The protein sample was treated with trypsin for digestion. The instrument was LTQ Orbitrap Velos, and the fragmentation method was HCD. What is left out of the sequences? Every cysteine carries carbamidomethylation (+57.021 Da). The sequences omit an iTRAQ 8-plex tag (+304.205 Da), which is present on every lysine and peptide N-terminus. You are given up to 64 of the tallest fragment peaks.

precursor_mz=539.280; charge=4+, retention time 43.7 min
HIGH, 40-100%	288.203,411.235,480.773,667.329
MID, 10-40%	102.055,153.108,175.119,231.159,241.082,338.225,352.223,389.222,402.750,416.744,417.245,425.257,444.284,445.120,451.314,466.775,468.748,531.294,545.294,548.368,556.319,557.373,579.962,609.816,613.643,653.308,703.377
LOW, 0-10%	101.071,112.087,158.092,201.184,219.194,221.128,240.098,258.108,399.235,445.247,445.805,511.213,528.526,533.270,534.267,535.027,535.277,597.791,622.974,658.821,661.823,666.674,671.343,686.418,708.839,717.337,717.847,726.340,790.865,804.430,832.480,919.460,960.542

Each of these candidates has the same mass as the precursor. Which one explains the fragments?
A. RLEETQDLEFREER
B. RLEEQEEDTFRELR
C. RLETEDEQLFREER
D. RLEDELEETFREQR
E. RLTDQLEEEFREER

Option: B; peptide: RLEEQEEDTFRELR. Matches among the b and y ions: 9 for A, 22 for B, 7 for C, 5 for D and 4 for E.

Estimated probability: 99%
Fragment matches:
101.071	immonium Q
102.055	immonium E
112.087	immonium R-NH3
158.092	y1-NH3+
175.119	y1+
231.159	b1++
240.098	internal EQ-H2O
258.108	internal EQ
288.203	y2+
352.223	b3++
399.235	y3-H2O+
411.235	y6++
416.744	b4++
417.245	y3+
468.748	y7++
480.773	b5++
533.270	y8++
534.267	internal TFRE
535.027	precursor-NH3++++
535.277	precursor-NH3++++ 13C
545.294	b6++
556.319	y4-NH3+
557.373	b2-NH3+
579.962	b11+++
597.791	y9++
609.816	b7++
622.974	b12+++
653.308	y10-NH3++
658.821	b8-NH3++
661.823	y10++
667.329	b8++
686.418	b3-NH3+
717.337	y11-H2O++
717.847	b9++
726.340	y11++
790.865	y12++
804.430	y6-NH3+
832.480	b4+
919.460	y7-NH3+
960.542	b5+